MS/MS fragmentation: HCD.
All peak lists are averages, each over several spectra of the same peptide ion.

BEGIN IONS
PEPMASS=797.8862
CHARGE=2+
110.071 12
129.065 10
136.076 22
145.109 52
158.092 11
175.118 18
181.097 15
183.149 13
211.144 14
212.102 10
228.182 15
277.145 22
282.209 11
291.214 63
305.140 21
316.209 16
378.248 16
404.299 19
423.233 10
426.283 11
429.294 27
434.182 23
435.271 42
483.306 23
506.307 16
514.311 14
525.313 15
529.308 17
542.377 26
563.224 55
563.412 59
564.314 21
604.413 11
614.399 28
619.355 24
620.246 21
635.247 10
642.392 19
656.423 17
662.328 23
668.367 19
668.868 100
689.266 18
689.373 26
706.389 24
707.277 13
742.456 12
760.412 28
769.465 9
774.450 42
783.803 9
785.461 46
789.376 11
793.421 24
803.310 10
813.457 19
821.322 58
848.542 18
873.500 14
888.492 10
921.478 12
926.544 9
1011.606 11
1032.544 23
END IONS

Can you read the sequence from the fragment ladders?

Precursor (2+) at m/z 797.8862: neutral mass 1593.758 Da.

y ions: C-terminus first, starting mass water plus a proton (19.018):
y1 175.118: +156.100 = R
y3 435.271: +260.153 = tentatively F + L/I, order unknown
y4 564.314: +129.043 = E
y6 774.450: +210.136 = tentatively L/I + P, order unknown
y7 888.492: +114.042 = N
y9 1032.544: +144.052 = tentatively G + S, order unknown
Gap from the last y ion to MH+: 562.22 = a gap of unknown composition

b fragments, read from the N-terminus, starting with one proton (1.007):
b 305.140: +304.133 = tentatively C + G, after taking off the terminal +144.10, order unknown
b 434.182: +129.042 = E
b 563.224: +129.042 = E
b 620.246: +57.022 = G
b 707.277: +87.031 = S
b 821.322: +114.045 = N

So far the sequence reads [304.133]EEGSN[210.136]E[260.153]R, with masses in place of the unread parts.

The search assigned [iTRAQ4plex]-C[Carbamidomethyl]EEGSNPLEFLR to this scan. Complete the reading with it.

[iTRAQ4plex]-C[Carbamidomethyl] weighs 304.133, for the gap of 304.133.
PL weighs 210.137, for the gap of 210.136.
FL weighs 260.152, for the gap of 260.153.
The whole peptide comes to 1593.758 Da, against 1593.758 measured.

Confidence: 0.99
Ion assignments:
  145.109 tag ion
  158.092 y1-NH3
  175.118 y1
  277.145 a1
  305.140 b1
  434.182 b2
  435.271 y3
  563.224 b3
  564.314 y4
  620.246 b4
  689.266 b5-H2O
  707.277 b5
  774.450 y6
  789.376 prec-NH3 2+
  803.310 b6-H2O
  821.322 b6
  888.492 y7
  1032.544 y9